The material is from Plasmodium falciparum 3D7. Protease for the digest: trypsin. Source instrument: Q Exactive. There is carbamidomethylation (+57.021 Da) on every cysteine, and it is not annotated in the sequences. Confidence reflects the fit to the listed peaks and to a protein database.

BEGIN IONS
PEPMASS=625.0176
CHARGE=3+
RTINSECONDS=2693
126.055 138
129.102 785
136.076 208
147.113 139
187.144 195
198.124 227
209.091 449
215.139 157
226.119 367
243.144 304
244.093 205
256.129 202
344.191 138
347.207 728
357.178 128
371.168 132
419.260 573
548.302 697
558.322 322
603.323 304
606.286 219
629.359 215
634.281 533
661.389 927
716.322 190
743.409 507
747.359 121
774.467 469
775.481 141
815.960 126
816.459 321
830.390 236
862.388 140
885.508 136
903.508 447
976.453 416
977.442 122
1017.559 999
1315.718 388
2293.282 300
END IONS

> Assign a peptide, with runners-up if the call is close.
NKTTIANINELIEGSKK (99%)

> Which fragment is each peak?
y1-H2O 129.10, y1 147.11, internal TI-CO 187.14, internal TI 215.14, b2-NH3 226.12, b2 243.14, internal NE 244.09, b3 344.19, internal INE 357.18, y4 419.26, y5 548.30, b5 558.32, b6 629.36, y6 661.39, b7 743.41, y7 774.47, y15++ 815.96, y8-H2O 885.51, y8 903.51, y9 1017.56, y12 1315.72

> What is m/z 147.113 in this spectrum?
Ion y1 is the peak at m/z 147.113: the last residue (K), charge 1+.

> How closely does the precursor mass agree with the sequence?
The error is -0.4 ppm relative to the theoretical m/z of 625.0178.